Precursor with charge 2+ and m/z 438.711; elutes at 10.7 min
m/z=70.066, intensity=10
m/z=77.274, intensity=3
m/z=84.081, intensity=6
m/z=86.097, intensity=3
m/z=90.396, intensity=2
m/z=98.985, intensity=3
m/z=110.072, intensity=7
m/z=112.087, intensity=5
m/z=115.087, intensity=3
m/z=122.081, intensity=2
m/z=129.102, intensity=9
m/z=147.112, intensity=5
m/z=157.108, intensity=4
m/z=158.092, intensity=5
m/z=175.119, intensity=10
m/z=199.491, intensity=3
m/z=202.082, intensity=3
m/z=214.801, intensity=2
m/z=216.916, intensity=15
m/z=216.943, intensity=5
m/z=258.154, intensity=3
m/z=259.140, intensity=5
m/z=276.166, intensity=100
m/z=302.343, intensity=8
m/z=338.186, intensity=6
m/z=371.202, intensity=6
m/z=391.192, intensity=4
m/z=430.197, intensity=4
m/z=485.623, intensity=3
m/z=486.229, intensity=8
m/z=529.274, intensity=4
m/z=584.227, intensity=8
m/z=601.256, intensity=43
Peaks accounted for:
- y1 +R, 175.119
- y2 +T, 276.166
- y3 +D, 391.192
- b3 +RVD, 371.202
- b4 +D, 486.229
- b5 +D, 601.256
- y1-H2O, 157.108
- y1-NH3, 158.092
- y2-H2O, 258.154
- y2-NH3, 259.140
- b5-NH3, 584.227
- precursor-NH3^2+, 430.197
- imm R-NH3, 112.087
Suggested sequence: RVDDDTR (very high)
Monoisotopic mass: 875.4097 Da | Share of listed intensity explained: 67% | Bonds covered: 4 of 6 | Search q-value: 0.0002 | Neutral mass: 875.407 Da | Order taken from the database: R1-D3

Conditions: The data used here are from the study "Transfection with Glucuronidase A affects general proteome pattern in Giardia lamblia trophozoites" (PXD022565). The sample originates from Giardia duodenalis assemblage B. Experimental condition: strain: WBC6; material: trophozoites; genotype: wild type (untransfected); medium: modified TYI-S-33. Protease for the digest: trypsin. For these measurements the instrument was Q Exactive HF and fragmentation was done by HCD.